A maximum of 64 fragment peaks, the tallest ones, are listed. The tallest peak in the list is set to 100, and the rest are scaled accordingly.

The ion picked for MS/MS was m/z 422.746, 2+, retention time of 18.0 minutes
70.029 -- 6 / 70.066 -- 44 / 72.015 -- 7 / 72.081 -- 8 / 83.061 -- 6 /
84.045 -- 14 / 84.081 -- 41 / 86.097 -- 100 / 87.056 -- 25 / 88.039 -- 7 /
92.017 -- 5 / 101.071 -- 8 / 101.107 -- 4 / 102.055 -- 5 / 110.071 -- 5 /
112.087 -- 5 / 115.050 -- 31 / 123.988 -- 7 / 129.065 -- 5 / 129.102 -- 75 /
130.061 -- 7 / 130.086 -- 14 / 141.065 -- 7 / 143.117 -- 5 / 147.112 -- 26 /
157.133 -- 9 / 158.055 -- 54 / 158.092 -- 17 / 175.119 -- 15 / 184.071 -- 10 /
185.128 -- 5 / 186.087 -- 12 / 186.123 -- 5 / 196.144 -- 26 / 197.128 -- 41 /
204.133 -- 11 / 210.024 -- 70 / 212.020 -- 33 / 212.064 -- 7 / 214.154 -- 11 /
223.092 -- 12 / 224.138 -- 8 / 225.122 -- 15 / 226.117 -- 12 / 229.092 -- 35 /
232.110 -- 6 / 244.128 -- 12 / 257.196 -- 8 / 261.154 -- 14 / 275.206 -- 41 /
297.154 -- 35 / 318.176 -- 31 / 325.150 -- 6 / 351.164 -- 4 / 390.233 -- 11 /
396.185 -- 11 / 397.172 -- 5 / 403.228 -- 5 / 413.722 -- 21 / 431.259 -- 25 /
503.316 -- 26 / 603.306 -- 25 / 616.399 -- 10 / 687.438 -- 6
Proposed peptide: (+43.01)-NAILDKK (85%)
Modified residues: carbamylation on the N-terminus
Calculated monoisotopic mass: 843.4814 Da
Matched intensity: 43%
Bond coverage: 6 of 6
Protein: Chaperonin GroEL (groEL, A0A0K2G9S5)
Location: 36-42
Observed mass: 843.477 Da
Residues whose order the peaks leave open: none
Marked peaks:
  86.097 L/I immonium
  129.102 y1-H2O
  158.055 b1
  84.081 K-NH3 immonium
  275.206 y2
  229.092 b2
  147.112 y1
  503.316 y4
  87.056 N immonium
  130.086 y1-NH3
  390.233 y3
  616.399 y5
  257.196 y2-H2O
  130.061 a1
  88.039 D immonium
  212.064 b2-NH3
  325.150 b3-NH3
  687.438 y6
  101.107 K immonium

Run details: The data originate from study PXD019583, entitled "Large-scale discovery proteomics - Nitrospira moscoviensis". Biological source: Nitrospira moscoviensis. Proteolysis: trypsin. Analysis was carried out on Q Exactive.